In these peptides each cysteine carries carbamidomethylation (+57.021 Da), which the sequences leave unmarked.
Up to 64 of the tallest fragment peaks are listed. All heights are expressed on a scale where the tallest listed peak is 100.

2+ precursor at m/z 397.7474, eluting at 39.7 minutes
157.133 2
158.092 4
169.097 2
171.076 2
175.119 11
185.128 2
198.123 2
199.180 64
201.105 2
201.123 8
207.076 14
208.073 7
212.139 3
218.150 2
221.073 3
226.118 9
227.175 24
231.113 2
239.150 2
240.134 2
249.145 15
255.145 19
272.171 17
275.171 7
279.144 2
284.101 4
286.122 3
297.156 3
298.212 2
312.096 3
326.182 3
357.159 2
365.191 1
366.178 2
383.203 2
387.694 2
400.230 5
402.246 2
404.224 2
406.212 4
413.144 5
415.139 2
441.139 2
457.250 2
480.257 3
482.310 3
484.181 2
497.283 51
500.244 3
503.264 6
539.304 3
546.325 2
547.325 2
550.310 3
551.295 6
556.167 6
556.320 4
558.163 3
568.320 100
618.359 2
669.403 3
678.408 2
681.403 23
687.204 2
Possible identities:
1. IIAPQPR (0.99)
Mods: none | Calculated monoisotopic mass: 793.4810 Da | Bonds covered: 6 of 6 | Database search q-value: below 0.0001 | Protein match: Phenylacetic acid degradation protein PaaZ (paaZ, Q5LVG7) | Position in protein: 303-309 | Measured neutral mass: 793.480 Da | Residues whose order the peaks leave open: none
Fragment assignments:
y1+: 175.119
y2+: 272.171
y3+: 400.230
y4+: 497.283
y4++: 249.145
y5+: 568.320
y6+: 681.403
b2+: 227.175
b3+: 298.212
y1-NH3+: 158.092
y2-NH3+: 255.145
y3-NH3+: 383.203
y4-NH3+: 480.257
y5-NH3+: 551.295
a2+: 199.180
internal IA-CO: 157.133
internal AP: 169.097
internal IA: 185.128
internal PQ-CO: 198.123
internal PQ: 226.118
internal APQ: 297.156

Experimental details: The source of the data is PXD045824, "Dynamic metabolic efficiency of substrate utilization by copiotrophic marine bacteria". The study covers Alteromonas macleodii and Ruegeria pomeroyi DSS-3. Sample details: strain: DSS-3; material: cells; medium: glucose + acetate. The protein sample was treated with trypsin for digestion. MS/MS acquired on Orbitrap Fusion.